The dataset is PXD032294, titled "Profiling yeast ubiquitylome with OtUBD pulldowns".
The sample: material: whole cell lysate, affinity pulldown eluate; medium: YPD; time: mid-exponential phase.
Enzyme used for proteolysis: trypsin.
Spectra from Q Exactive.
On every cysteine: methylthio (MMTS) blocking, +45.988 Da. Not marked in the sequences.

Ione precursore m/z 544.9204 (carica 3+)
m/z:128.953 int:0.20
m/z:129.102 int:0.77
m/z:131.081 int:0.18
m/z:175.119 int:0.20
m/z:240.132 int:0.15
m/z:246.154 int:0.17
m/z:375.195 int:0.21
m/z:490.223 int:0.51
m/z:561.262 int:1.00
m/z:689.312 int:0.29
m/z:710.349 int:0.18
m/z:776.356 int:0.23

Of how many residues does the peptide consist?
Residue count: 14.

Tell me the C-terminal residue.
Arginine, symbol R.

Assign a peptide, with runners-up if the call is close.
  ENQKVEESQADEAR (99%)

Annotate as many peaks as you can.
561.26 y5
490.22 y4
689.31 y6
776.36 y7
375.20 y3
175.12 y1
710.35 b6-H2O
246.15 y2

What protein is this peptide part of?
Myosin tail region-interacting protein MTI1 (BBC1, P47068), residues 367 to 380.

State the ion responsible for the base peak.
The signal at m/z 561.262 corresponds to y5, namely the last 5 residues (ADEAR), charge 1+.

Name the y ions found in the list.
y1, y2, y3, y4, y5, y6 and y7.